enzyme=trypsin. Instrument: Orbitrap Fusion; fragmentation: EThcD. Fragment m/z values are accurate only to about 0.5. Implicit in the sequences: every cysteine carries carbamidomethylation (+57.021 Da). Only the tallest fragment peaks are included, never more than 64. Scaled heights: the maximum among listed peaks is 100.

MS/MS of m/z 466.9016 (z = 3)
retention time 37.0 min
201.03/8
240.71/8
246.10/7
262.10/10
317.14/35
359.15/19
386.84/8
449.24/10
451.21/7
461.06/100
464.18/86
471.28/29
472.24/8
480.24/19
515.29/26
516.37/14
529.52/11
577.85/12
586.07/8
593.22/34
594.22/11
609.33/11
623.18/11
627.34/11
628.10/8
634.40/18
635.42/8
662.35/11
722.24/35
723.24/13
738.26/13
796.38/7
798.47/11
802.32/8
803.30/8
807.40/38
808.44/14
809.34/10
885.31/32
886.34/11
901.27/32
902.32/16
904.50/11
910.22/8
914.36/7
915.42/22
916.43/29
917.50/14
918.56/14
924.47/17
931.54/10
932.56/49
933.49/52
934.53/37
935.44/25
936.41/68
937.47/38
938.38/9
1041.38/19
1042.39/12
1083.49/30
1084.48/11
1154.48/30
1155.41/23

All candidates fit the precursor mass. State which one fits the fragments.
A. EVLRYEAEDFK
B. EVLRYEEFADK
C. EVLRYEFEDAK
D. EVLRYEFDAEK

Best fit: B
Series b, y, c and z, matched ions: 19 for A, 25 for B, 21 for C and 19 for D.

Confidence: 99%
Labelled peaks:
- 201.03: a2
- 262.10: y2
- 317.14: z3
- 359.15: c3
- 451.21: y7(2+)
- 461.06: parent-H2O(3+)
- 464.18: z4
- 480.24: y4 or b4-H2O
- 515.29: c4
- 577.85: z9(2+) or c9(2+)
- 593.22: z5
- 627.34: z10(2+)
- 722.24: z6
- 738.26: y6
- 807.40: c6
- 885.31: z7
- 901.27: y7
- 936.41: c7
- 1041.38: z8
- 1083.49: c8
- 1154.48: c9 or z9